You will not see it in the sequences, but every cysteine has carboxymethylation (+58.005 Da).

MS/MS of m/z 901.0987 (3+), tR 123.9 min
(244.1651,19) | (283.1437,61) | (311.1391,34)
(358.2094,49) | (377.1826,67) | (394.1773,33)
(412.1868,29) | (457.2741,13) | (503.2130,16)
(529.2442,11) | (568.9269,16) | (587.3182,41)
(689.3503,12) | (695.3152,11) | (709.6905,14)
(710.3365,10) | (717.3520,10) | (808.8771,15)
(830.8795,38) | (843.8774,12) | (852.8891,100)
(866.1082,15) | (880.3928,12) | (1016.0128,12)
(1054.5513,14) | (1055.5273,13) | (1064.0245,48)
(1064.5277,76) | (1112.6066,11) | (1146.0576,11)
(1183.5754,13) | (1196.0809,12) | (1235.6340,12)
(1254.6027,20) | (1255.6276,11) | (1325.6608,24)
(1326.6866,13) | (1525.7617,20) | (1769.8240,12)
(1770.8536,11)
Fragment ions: y3 (358.2094), y4 (457.2741), y10 (1183.5754), y11 (1254.6027), y12 (1325.6608), y14 (1525.7617), y19²⁺ (1064.0245), y21²⁺ (1196.0809), b2 (311.1391), b3 (412.1868), y19-NH3²⁺ (1055.5273), b3-H2O (394.1773), a2 (283.1437), int PFEE (503.2130), y19²⁺ 13C (1064.5277)
Peptide matches:
1. YFTYPFEEVSLAAEESMIHVPNK (good, 90%)
Modified residues: none
Monoisotopic mass: 2700.2782 Da
Precursor mass error: -1.4 ppm
Intensity explained: 48%
Cleavages seen: 9 of 22

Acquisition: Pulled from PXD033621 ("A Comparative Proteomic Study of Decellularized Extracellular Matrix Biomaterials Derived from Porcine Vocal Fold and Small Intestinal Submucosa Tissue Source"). Sample origin: Sus scrofa. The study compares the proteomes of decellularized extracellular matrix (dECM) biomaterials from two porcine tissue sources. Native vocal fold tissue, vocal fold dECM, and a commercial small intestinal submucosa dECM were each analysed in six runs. The digesting enzyme was trypsin. Tandem mass spectra were obtained on Orbitrap Fusion.